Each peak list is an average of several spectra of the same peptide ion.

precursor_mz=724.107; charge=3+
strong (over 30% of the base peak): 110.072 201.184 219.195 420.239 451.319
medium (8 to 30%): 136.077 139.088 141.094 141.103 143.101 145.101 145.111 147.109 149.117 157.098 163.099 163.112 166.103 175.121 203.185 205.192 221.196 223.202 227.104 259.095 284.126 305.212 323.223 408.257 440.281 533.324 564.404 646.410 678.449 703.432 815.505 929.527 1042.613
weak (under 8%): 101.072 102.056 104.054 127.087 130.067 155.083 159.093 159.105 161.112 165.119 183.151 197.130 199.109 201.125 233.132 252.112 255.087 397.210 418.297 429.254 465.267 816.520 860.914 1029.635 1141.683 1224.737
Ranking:
1. [+304.2054]-DIIGPELVTLHNLK[+304.2054] (99%)
Elemental formula: C85[13C]14H168N24[15N]2O27
Calculated mass: 2169.2983 Da
Matched intensity: 49%
Bond coverage: 11 of 13
From protein: Flavodoxin 2 (fldB, P0ABY4)
Protein positions: 23-36
Taxon: Escherichia coli
Peaks accounted for: 102.056: immonium E | 110.072: immonium H | 127.087: internal GP-CO | 155.083: internal GP | 199.109: internal PE-CO | 201.125: internal VT | 227.104: internal PE | 252.112: internal HN | 284.126: internal GPE | 305.212: tag ion | 397.210: internal IGPE | 408.257: y4++ | 420.239: b1 | 451.319: y1 | 533.324: b2 | 564.404: y2 | 646.410: b3 | 678.449: y3 | 703.432: b4 | 815.505: y4 | 816.520: y4 13C | 929.527: b6 | 1029.635: y6 | 1042.613: b7 | 1141.683: b8

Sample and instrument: Organism of origin: Escherichia coli. The experiment used HCD for fragmentation.